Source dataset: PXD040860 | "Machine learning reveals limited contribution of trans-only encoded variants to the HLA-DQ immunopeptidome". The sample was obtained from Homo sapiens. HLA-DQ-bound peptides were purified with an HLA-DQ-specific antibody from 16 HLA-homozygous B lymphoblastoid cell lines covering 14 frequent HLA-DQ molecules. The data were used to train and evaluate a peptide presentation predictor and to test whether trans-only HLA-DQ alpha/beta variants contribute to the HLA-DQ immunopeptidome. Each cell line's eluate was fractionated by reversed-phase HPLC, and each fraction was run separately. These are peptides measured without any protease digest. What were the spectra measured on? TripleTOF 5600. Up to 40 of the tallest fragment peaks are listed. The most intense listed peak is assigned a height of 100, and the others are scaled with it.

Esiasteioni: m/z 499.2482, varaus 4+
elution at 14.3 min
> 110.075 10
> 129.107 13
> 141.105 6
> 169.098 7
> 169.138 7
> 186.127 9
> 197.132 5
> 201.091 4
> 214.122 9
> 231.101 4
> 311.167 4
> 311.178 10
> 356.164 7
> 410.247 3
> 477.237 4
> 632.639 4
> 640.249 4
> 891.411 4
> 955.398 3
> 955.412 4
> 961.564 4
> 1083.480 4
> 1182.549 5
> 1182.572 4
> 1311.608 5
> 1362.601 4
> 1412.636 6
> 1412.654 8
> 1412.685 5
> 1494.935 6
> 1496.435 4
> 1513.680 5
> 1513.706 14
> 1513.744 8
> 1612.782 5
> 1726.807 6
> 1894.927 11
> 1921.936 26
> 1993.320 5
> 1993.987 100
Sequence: APVNVTTEVKSVEM(ox)HHEA
ID confidence: very strong
Modified residues: oxidation on M14
Elemental formula: C84H136N24O30S
Monoisotopic mass: 1992.9575 Da
Bond coverage: 11 of 17
Observed mass: 1992.964 Da
Order not fixed by the main ion series: A1-P2, S11-E13, M14-H15, H16-A18
Labelled peaks:
> 110.075 10 [?]
> 129.107 13 [?]
> 141.105 6 [a(2)]
> 169.098 7 [b(2)]
> 169.138 7 [?]
> 186.127 9 [?]
> 197.132 5 [?]
> 201.091 4 [y(2)-H2O]
> 214.122 9 [?]
> 231.101 4 [?]
> 311.167 4 [?]
> 311.178 10 [internal-PVN]
> 356.164 7 [y(3)]
> 410.247 3 [internal-PVNV]
> 477.237 4 [?]
> 632.639 4 [?]
> 640.249 4 [y(5)]
> 891.411 4 [y(8)-CH4SO]
> 955.398 3 [y(8)]
> 955.412 4 [?]
> 961.564 4 [?]
> 1083.480 4 [y(9)]
> 1182.549 5 [y(10)]
> 1182.572 4 [?]
> 1311.608 5 [y(11)]
> 1362.601 4 [?]
> 1412.636 6 [?]
> 1412.654 8 [y(12)]
> 1412.685 5 [?]
> 1494.935 6 [?]
> 1496.435 4 [?]
> 1513.680 5 [?]
> 1513.706 14 [y(13)]
> 1513.744 8 [?]
> 1612.782 5 [y(14)]
> 1726.807 6 [y(15)]
> 1894.927 11 [?]
> 1921.936 26 [?]
> 1993.320 5 [?]
> 1993.987 100 [prec]